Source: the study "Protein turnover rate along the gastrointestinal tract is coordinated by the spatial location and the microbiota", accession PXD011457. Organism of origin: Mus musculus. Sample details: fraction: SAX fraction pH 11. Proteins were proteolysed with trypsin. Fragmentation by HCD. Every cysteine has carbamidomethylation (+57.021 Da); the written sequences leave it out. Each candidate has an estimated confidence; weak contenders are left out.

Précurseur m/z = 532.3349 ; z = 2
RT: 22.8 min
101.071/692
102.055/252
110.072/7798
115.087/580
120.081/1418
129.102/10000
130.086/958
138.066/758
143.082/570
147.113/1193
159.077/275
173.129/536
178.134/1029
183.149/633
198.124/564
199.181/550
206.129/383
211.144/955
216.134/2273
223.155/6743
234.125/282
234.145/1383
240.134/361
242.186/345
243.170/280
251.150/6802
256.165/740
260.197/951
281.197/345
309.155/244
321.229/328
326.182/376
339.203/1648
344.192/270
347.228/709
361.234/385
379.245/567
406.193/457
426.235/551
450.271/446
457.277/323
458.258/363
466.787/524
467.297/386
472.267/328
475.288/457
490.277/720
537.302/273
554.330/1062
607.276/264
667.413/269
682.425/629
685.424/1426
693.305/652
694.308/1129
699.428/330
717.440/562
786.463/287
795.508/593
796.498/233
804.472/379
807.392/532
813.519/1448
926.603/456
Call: HLKPLQSKL (prob. 99%)
PTMs: none | Molecular formula: C49H86N14O12 | Bonds covered: 7 of 8
Ions assigned: 101.07 imm(Q), 110.07 imm(H), 183.15 internal PL-CO, 198.12 internal SK-H2O, 211.14 internal PL, 216.13 internal SK, 223.16 a_2, 242.19 y_2-H2O, 243.17 y_2-NH3, 251.15 b_2, 260.20 y_2, 326.18 internal QSK-H2O, 339.20 internal PLQ, 344.19 internal QSK, 347.23 y_3, 361.23 b_3-H2O, 379.25 b_3, 426.24 internal PLQS, 457.28 y_4-H2O, 458.26 y_4-NH3, 466.79 b_8 2+, 467.30 internal KPLQ, 475.29 y_4, 554.33 internal PLQSK, 667.41 y_6-H2O, 685.42 y_6, 699.43 b_6-H2O, 717.44 b_6, 786.46 b_7-H2O, 795.51 y_7-H2O, 796.50 y_7-NH3, 804.47 b_7, 813.52 y_7, 926.60 y_8